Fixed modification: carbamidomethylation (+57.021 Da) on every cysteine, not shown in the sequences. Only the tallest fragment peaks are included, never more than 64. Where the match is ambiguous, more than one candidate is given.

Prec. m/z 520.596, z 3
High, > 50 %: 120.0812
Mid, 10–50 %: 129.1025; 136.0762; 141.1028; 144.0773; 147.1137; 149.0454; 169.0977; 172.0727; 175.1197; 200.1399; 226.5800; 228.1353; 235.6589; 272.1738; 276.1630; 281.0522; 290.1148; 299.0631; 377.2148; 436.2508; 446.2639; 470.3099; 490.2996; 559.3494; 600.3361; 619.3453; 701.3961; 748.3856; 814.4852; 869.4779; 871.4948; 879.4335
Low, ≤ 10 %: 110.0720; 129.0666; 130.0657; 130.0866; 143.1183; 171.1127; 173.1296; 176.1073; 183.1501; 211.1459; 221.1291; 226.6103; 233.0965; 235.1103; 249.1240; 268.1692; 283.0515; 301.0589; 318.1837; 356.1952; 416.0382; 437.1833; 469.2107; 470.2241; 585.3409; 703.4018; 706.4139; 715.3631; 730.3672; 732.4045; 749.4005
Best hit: FTYGLVMEEITTR
Confidence: confident, 99%
Molecular formula: C70H110N16O22S; Calculated mass: 1558.7701 Da; Share of listed intensity explained: 28%; Bonds covered: 8 of 12; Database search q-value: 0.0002; Observed mass: 1558.766 Da; Residues whose order the peaks leave open: F1-T2, Y3-G4, L5-V6
Peaks accounted for: imm. F at 120.0812, imm. Y at 136.0762, y1 at 175.1197, a2 at 221.1291, b2 at 249.1240, y3 at 377.2148, b4 at 469.2107, y4 at 490.2996, y5 at 619.3453, y6-H2O at 730.3672, y6 at 748.3856, y7 at 879.4335
Probably co-isolated: VQQMVELFDPVVR (3+, m/z 520.61): b2 at 228.1353, b3 at 356.1952, y4 at 470.3099, y5 at 585.3409, y6 at 732.4045

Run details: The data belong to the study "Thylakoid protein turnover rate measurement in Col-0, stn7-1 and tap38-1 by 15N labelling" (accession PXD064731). The sample is from Arabidopsis thaliana. The sample: strain: Col-0; genotype: wild type; treatment: 15N metabolic labelling. The proteins underwent trypsin digestion. Instrument = Orbitrap Exploris 240; fragmentation = HCD.